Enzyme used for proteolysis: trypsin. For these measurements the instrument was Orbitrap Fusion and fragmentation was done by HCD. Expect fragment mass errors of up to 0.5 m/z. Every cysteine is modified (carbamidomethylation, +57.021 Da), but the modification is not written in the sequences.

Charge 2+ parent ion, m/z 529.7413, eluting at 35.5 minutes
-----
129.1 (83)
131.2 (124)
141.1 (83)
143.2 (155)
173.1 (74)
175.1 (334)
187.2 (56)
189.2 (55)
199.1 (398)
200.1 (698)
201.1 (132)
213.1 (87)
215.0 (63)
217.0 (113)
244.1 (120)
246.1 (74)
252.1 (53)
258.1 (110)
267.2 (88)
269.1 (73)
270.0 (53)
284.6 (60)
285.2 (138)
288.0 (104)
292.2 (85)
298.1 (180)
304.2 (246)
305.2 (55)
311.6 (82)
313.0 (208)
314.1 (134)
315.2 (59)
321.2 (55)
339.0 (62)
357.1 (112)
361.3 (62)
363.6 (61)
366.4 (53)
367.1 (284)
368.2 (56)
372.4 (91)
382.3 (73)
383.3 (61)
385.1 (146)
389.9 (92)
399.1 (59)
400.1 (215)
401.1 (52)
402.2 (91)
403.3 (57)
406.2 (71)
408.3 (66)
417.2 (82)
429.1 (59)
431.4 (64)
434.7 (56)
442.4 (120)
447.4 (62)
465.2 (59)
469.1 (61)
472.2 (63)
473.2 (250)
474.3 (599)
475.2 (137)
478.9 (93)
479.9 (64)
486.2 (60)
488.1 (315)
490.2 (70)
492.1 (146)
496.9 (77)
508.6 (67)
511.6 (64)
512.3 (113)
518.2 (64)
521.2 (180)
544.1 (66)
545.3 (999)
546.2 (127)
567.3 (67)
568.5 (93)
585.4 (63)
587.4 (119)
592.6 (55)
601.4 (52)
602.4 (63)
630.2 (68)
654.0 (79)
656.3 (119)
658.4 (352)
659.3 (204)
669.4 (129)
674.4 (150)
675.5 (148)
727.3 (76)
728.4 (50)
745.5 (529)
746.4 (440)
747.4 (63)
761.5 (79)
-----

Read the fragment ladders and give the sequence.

Precursor m/z = 529.7413, charge = 2+, neutral mass = 1057.468 Da.

Beginning at water plus a proton (19.018), read the y ions from the C-terminus:
y1 175.1: +156.1 = R
y2 304.2: +129.1 = E
y3 417.2: +113.0 = L/I
y4 474.3: +57.1 = G
y5 545.3: +71.0 = A
y6 674.4: +129.1 = E
MH+ - last y ion: 384.1 = a stretch that the mass alone does not identify

b ions read from the N-terminal end; the starting point is a proton (1.007):
b 298.1: +297.1 = a gap that fits C(+57.02) + H (order open)
b 385.1: +87.0 = S

Sequence with mass gaps: {297.1}SEAGLER. L is written for L/I.

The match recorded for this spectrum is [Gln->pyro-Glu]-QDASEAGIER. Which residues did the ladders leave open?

297.1 Da is [Gln->pyro-Glu]-QDA, whose residues add up to 297.096.
The peptide's calculated mass is 1057.468 Da.

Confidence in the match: firm, 99%
Ions assigned: 175.1 y1; 304.2 y2; 417.2 y3; 474.3 y4; 545.3 y5; 674.4 y6; 298.1 b3; 385.1 b4; 656.3 y6-H2O; 367.1 b4-H2O; 567.3 b6-H2O; 199.1 a2; 357.1 a4; 486.2 a5; 475.2 y4 M+1; 546.2 y5 M+1